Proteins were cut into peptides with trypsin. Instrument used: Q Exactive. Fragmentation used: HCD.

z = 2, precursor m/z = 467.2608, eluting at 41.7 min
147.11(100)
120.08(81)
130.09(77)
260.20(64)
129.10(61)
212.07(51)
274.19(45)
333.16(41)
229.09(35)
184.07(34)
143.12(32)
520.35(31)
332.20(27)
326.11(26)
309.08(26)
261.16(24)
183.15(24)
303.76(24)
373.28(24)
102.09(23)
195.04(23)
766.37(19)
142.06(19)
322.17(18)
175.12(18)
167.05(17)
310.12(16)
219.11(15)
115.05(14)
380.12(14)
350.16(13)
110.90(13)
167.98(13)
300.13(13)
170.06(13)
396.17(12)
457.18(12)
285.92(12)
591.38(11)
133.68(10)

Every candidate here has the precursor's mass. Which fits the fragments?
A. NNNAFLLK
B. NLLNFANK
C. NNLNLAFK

A, that is, NNNAFLLK. Matched b and y ions: 5 for A, 3 for B and 2 for C.

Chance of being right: 99%
Peak labels:
120.08,imm F
129.10,y1-18
130.09,y1-17
147.11,y1
212.07,b2-17
219.11,AF internal
229.09,b2
260.20,y2
261.16,FL internal
300.13,NNA internal
326.11,b3-17
332.20,AFL internal
333.16,NAF internal
373.28,y3
520.35,y4